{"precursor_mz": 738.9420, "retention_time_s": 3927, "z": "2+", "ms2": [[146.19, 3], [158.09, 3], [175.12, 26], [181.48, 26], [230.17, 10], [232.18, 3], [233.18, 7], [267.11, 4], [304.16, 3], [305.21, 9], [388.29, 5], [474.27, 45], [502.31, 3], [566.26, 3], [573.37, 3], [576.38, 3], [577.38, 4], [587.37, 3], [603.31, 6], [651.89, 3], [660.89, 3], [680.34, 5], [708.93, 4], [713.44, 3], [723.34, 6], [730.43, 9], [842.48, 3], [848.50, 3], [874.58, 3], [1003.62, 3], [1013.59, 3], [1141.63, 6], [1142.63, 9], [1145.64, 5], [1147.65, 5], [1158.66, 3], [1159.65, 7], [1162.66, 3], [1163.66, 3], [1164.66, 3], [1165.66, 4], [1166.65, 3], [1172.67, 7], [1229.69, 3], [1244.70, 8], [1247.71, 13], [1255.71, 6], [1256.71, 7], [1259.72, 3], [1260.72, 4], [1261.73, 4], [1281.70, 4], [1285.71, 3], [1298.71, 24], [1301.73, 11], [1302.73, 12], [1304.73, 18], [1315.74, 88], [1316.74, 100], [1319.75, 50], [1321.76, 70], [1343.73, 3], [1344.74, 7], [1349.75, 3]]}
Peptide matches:
1) [TMTpro]-K[TMTpro]HEGLER - 0.80
Measured neutral mass: 1475.869 Da
Peak identities: y1 175.12; y2 304.16; y4 474.27; y5 603.31; b2 874.58; b3 1003.62; b5 2+ 587.37; b6 2+ 651.89; y1-NH3 158.09; y6-NH3 723.34; parent-NH3 2+ 730.43; cleaved tag 305.21

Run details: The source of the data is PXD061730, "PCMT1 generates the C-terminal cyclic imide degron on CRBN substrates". Species in the dataset: Homo sapiens and Mus musculus. Conditions of this sample: run type: fraction series; material: hippocampus; tmt channels: wild type and Crbn knockout mice (4 each); fraction: 4. Enzyme used for proteolysis: trypsin. Recorded with HCD fragmentation (instrument: Orbitrap Eclipse).